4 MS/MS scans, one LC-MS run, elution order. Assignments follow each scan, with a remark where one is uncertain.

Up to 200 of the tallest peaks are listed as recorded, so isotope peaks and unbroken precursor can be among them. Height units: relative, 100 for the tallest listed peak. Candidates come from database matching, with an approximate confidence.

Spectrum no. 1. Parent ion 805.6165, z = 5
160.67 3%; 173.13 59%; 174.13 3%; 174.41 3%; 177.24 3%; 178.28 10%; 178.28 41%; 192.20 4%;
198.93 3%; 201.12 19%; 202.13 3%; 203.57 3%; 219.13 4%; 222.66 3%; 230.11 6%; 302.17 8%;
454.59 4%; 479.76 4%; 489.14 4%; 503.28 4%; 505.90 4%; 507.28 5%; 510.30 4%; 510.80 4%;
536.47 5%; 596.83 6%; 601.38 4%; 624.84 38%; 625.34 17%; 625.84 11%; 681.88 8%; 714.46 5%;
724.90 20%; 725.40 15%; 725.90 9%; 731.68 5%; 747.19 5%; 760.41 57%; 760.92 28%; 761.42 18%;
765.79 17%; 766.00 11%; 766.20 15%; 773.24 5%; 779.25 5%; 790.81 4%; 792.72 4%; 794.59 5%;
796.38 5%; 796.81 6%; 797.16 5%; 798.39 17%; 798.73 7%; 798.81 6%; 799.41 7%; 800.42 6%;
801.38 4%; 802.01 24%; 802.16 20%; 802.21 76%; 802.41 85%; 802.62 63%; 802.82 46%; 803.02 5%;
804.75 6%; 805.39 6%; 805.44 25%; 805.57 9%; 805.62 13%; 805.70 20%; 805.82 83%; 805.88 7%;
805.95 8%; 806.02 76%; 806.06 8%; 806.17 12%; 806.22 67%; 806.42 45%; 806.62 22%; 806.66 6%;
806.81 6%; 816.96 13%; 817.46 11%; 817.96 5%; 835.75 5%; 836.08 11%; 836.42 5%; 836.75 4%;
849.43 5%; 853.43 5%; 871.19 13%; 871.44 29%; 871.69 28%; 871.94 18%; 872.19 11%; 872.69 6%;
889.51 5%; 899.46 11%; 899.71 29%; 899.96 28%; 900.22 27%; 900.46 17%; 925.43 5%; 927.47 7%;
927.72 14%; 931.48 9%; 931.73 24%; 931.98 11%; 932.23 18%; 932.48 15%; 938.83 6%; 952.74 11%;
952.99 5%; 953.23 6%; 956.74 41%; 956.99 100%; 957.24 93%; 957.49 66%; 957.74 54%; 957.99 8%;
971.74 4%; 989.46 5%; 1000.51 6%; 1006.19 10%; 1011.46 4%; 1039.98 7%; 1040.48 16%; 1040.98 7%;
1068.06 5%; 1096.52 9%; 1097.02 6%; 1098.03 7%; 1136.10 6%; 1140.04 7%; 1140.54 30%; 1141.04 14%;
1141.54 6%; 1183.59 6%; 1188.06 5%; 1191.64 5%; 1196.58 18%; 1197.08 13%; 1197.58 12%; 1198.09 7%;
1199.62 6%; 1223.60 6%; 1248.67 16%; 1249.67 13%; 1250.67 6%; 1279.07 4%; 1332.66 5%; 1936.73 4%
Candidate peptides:
1. SLTQLAEEHGFTVVNQHSDANIIASIGGDGTFLQAVRK | 90%
Assignments: a2 (173.13); a2+i (174.13); b2 (201.12); b2+i (202.13); b3 (302.17); y13³⁺ (454.59); y15³⁺ (507.28); y9²⁺ (510.30); y9²⁺+i (510.80); y5 (601.38); y12²⁺ (624.84); y12²⁺+i (625.34); y12²⁺+2i (625.84); y6 (714.46); y14²⁺ (724.90); y14²⁺+i (725.40); y14²⁺+2i (725.90); y15²⁺ (760.41); y15²⁺+i (760.92); y15²⁺+2i (761.42); precursor-H2O⁵⁺ (802.01); precursor-NH3⁵⁺ (802.21); precursor-NH3⁵⁺+i (802.41); precursor-NH3⁵⁺+2i (802.62); precursor-NH3⁵⁺+3i (802.82); precursor⁵⁺ (805.62); y16²⁺ (816.96); y16²⁺+i (817.46); y16²⁺+2i (817.96); b23³⁺ (835.75); b23³⁺+i (836.08); b23³⁺+2i (836.42); b23³⁺+3i (836.75); b21²⁺ (1140.04); b22-NH3²⁺ (1188.06); y11 (1191.64); b22²⁺ (1196.58); b22²⁺+i (1197.08); b22²⁺+2i (1197.58); b22²⁺+3i (1198.09); y23²⁺ (1199.62); y12 (1248.67); y12+i (1249.67); y12+2i (1250.67)

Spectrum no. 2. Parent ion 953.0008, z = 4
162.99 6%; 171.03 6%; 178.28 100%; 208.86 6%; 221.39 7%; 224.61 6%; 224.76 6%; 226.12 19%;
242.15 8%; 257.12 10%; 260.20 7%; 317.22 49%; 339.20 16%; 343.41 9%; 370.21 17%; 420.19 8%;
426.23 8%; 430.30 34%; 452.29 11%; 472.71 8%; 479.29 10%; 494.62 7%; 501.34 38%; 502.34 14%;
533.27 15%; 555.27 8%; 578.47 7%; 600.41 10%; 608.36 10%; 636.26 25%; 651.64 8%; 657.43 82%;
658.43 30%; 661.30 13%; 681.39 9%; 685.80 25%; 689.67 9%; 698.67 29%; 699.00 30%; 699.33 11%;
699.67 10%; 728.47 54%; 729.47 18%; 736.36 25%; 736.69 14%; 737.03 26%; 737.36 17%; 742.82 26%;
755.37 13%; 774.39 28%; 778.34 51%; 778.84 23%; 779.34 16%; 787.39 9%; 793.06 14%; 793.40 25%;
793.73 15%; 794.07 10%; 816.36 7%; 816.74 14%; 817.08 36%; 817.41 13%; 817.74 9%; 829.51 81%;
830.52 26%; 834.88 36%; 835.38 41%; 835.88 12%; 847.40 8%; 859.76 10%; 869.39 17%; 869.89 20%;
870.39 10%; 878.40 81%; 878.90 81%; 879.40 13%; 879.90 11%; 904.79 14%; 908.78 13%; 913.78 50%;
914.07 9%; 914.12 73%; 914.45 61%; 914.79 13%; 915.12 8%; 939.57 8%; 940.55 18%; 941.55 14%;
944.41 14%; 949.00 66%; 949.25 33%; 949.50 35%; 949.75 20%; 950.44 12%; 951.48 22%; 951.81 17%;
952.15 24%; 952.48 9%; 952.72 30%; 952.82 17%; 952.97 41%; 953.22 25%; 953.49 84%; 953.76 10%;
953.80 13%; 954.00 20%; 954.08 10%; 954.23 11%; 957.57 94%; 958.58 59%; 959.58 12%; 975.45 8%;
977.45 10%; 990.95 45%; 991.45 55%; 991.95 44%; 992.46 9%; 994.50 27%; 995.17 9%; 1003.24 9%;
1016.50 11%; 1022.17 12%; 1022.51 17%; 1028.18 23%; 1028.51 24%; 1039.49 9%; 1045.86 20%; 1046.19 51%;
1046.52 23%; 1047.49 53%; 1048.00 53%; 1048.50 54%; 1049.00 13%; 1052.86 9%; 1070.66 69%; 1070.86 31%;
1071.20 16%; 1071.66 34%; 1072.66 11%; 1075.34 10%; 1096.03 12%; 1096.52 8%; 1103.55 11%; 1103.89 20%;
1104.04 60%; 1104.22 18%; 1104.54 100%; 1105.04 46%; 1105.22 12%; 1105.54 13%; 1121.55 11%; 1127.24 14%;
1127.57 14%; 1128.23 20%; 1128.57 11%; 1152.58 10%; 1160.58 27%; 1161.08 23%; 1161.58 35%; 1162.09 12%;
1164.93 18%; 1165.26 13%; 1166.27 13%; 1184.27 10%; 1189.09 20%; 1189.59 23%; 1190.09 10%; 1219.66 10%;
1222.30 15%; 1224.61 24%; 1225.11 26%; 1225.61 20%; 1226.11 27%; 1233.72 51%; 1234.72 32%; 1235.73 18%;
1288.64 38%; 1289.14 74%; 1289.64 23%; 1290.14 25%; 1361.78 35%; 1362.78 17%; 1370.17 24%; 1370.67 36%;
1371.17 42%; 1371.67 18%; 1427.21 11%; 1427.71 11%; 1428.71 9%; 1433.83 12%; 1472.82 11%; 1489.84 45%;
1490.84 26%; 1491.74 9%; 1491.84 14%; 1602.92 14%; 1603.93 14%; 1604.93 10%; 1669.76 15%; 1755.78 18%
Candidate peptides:
1. GHFRGNQM(ox)PDDVNALSPQIIIGAQYIQTAGVALGLK | 50%
2. GHFRGNQM(ox)PDDVNALSPQIIIGAQYIQTAGVALGIK | 50%
Assignments (top candidate): int(PQ) (226.12); int(QI) (242.15); int(GAQ) (257.12); y2 (260.20); y3 (317.22); int(PQI) (339.20); int(IGAQ) (370.21); int(GAQY) (420.19); int(LSPQ) (426.23); y4 (430.30); int(PQII) (452.29); b8²⁺ (472.71); y10²⁺ (479.29); y5 (501.34); y5+i (502.34); int(QYIQ) (533.27); b5 (555.27); y6 (600.41); y12-H2O²⁺ (608.36); b11²⁺ (636.26); y7 (657.43); y7+i (658.43); y13²⁺ (681.39); b12²⁺ (685.80); b19³⁺ (698.67); b19³⁺+i (699.00); b19³⁺+2i (699.33); b19³⁺+3i (699.67); y8 (728.47); y8+i (729.47); b20³⁺ (736.36); b20³⁺+i (736.69); b20³⁺+2i (737.03); b20³⁺+3i (737.36); b13²⁺ (742.82); b14²⁺ (778.34); b14²⁺+i (778.84); b14²⁺+2i (779.34); b22³⁺ (793.06); b22³⁺+i (793.40); b22³⁺+2i (793.73); b22³⁺+3i (794.07); b23³⁺ (816.74); b23³⁺+i (817.08); b23³⁺+2i (817.41); b23³⁺+3i (817.74); y9 (829.51); y9+i (830.52); b15²⁺ (834.88); b15²⁺+i (835.38); b15²⁺+2i (835.88); b16-H2O²⁺ (869.39); b16-H2O²⁺+i (869.89); b16-H2O²⁺+2i (870.39); b16²⁺ (878.40); b16²⁺+i (878.90); b16²⁺+2i (879.40); b16²⁺+3i (879.90); b25³⁺ (913.78); b25³⁺+i (914.12); b25³⁺+2i (914.45); b25³⁺+3i (914.79); y10-H2O (939.57); y10-NH3 (940.55); y10-NH3+i (941.55); b8 (944.41); y10 (957.57); y10+i (958.58); y10+2i (959.58); b18²⁺ (990.95); b18²⁺+i (991.45); b18²⁺+2i (991.95); b18²⁺+3i (992.46); b19²⁺ (1047.49); b19²⁺+i (1048.00); b19²⁺+2i (1048.50); b19²⁺+3i (1049.00); y11 (1070.66); y11+i (1071.66); y11+2i (1072.66); b31³⁺ (1103.55); b31³⁺+i (1103.89); b20²⁺ (1104.04); b31³⁺+2i (1104.22); b20²⁺+i (1104.54); b20²⁺+2i (1105.04); b20²⁺+3i (1105.54); b32³⁺ (1127.24); b32³⁺+i (1127.57); b21²⁺ (1160.58); b21²⁺+i (1161.08); b21²⁺+2i (1161.58); b21²⁺+3i (1162.09); b33³⁺ (1164.93); b33³⁺+i (1165.26); b22²⁺ (1189.09); b22²⁺+i (1189.59); b22²⁺+2i (1190.09); b23²⁺ (1224.61); b23²⁺+i (1225.11); b23²⁺+2i (1225.61); b23²⁺+3i (1226.11); y12 (1233.72); y12+i (1234.72); y12+2i (1235.73); b24²⁺ (1288.64); b24²⁺+i (1289.14); b24²⁺+2i (1289.64); b24²⁺+3i (1290.14); y13 (1361.78); y13+i (1362.78); b25²⁺ (1370.17); b25²⁺+i (1370.67); b25²⁺+2i (1371.17); b25²⁺+3i (1371.67); y15-NH3 (1472.82); y15 (1489.84); y15+i (1490.84); y15+2i (1491.84); y16 (1602.92); y16+i (1603.93); y16+2i (1604.93); b16 (1755.78)

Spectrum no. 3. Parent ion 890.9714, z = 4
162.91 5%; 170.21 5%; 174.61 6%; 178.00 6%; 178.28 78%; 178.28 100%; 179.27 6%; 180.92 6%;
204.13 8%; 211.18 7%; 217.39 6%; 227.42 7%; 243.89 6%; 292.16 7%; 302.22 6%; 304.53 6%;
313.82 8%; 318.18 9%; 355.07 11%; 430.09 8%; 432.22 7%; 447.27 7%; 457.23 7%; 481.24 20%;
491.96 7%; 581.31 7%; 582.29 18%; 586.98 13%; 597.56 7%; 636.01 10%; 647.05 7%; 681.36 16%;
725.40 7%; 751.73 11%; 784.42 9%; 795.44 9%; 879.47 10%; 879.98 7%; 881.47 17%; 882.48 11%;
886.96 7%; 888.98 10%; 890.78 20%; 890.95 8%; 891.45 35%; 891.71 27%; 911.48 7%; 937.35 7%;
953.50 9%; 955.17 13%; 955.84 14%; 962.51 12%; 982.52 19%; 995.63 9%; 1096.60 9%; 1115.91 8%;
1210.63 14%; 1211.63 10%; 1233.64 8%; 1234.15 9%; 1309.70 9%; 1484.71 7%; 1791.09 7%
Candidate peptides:
1. QHLLPKPGNEVALYQSFLSEVDITSLVTYNGK | 90%
Assignments: y2 (204.13); y3 (318.18); int(EVDI) (457.23); y4 (481.24); y5 (582.29); y6 (681.36); b21³⁺ (784.42); b16-H2O²⁺ (879.47); b16-H2O²⁺+i (879.98); y8 (881.47); y8+i (882.48); b17-NH3²⁺ (953.50); y9 (982.52); y11 (1210.63); y11+i (1211.63); b22²⁺ (1233.64); b22²⁺+i (1234.15); y12 (1309.70)

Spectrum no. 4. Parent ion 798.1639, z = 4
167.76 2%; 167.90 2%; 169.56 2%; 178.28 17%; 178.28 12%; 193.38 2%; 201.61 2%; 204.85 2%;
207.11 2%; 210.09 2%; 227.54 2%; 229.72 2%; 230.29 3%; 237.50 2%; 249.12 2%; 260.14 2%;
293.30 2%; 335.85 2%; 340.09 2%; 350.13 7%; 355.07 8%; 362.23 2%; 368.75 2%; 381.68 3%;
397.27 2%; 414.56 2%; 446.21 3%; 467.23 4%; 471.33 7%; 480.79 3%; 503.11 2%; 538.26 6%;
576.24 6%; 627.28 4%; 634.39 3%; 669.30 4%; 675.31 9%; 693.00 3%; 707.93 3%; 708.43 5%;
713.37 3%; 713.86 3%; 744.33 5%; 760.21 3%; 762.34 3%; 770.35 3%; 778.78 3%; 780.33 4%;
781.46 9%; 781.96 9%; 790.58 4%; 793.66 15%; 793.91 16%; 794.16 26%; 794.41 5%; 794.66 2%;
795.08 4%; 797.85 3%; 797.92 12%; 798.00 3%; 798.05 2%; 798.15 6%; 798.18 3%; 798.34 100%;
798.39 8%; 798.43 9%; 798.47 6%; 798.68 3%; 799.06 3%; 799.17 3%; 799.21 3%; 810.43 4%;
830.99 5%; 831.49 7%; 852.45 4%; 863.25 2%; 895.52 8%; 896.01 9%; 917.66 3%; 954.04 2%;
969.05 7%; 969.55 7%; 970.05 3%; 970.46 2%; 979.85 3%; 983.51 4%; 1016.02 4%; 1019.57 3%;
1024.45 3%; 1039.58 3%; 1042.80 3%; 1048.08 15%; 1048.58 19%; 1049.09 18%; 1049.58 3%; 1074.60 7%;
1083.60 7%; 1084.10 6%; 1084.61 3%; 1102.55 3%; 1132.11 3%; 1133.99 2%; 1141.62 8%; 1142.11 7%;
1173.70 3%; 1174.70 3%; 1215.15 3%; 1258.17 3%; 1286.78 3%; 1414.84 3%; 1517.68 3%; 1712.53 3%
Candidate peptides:
1. M(ox)AQTGAVSFDAGTFEVFGALLNGAALYPVKK | 99%
Assignments: int(SFD) (350.13); y4 (471.33); b6 (576.24); y5 (634.39); b7 (675.31); y14²⁺ (707.93); y14²⁺+i (708.43); b8-H2O (744.33); b8 (762.34); y15²⁺ (781.46); y15²⁺+i (781.96); precursor-H2O⁴⁺ (793.66); precursor-NH3⁴⁺ (793.91); precursor-NH3⁴⁺+i (794.16); precursor-NH3⁴⁺+2i (794.41); precursor-NH3⁴⁺+3i (794.66); y16²⁺ (830.99); y16²⁺+i (831.49); y17²⁺ (895.52); y17²⁺+i (896.01); y18²⁺ (969.05); y18²⁺+i (969.55); y18²⁺+2i (970.05); y19²⁺ (1019.57); b10 (1024.45); y20-NH3²⁺ (1039.58); y20²⁺ (1048.08); y20²⁺+i (1048.58); y20²⁺+2i (1049.09); y20²⁺+3i (1049.58); y21-H2O²⁺ (1074.60); y21²⁺ (1083.60); y21²⁺+i (1084.10); y21²⁺+2i (1084.61); y22-H2O²⁺ (1132.11); y11 (1173.70); y11+i (1174.70); y24²⁺ (1258.17); y12 (1286.78); y14 (1414.84)

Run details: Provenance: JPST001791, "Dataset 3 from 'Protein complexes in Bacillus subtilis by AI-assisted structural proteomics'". Sampled organism(s): Bacillus subtilis subsp. subtilis str. 168. Experimental condition: strain: 168; material: cells, soluble proteome; treatment: in-cell crosslinking with DSSO; extract: crosslinked peptides enriched by cation exchange and size exclusion chromatography. Proteins were proteolysed with trypsin. Mass spectrometer: Orbitrap Fusion Lumos.